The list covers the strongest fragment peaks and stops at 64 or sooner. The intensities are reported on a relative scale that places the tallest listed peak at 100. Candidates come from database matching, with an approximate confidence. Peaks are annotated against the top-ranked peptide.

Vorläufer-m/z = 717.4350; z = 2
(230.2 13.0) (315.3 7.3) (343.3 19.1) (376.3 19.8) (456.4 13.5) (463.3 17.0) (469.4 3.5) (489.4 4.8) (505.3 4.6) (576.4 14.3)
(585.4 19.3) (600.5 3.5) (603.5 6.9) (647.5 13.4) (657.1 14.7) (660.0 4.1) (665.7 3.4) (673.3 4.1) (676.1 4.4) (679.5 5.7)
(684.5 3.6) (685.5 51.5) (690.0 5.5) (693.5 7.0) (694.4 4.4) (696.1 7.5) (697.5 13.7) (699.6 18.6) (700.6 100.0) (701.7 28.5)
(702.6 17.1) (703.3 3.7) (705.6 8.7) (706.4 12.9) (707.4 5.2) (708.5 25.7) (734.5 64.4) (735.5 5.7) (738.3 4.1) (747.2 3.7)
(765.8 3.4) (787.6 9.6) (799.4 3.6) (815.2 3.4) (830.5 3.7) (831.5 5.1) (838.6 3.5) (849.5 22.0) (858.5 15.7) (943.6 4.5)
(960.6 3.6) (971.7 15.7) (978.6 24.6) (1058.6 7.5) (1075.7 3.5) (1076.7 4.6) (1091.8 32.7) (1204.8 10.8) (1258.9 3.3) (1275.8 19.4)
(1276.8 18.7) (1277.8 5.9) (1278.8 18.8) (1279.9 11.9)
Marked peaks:
ion	m/z
y1	376.3
y2	463.3
y3	576.4
y4	647.5
y5	734.5
y6	849.5
y7	978.6
y8	1091.8
b1	343.3
b2	456.4
b3	585.4
b4	700.6
b5	787.6
b6	858.5
b7	971.7
b8	1058.6
y6-H2O	831.5
y7-H2O	960.6
a1	315.3
a6	830.5
a7	943.6
precursor-H2O^2+	708.5
b4 iso1	701.7
y5 iso1	735.5
Match: (+229.16)-LLEDSALSK(+229.16) (99%)
Calculated monoisotopic mass: 1432.8543 Da
Explained intensity: 58%
Cleavages seen: 8 of 8
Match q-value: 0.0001
Protein match: SWI/SNF-related matrix-associated actin-dependent regulator of chromatin subfamily D member 1 (SMARCD1, Q96GM5)
Taxon: Homo sapiens

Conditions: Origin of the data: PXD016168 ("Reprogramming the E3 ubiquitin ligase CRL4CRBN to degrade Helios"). The sample was taken from Homo sapiens. Conditions of this sample: run type: fraction series; strain: Jurkat; material: cells; health: T-cell acute lymphoblastic leukemia cell line; time: 4 hours; tmt channels: vehicle (DMSO) x3, ALV1 1 µM, ALV2 1 µM; fraction: 10. The proteins had been digested by trypsin. For these measurements the instrument was Orbitrap Fusion Lumos and fragmentation was done by CID. The fragment scans are low resolution (about ±0.5 m/z).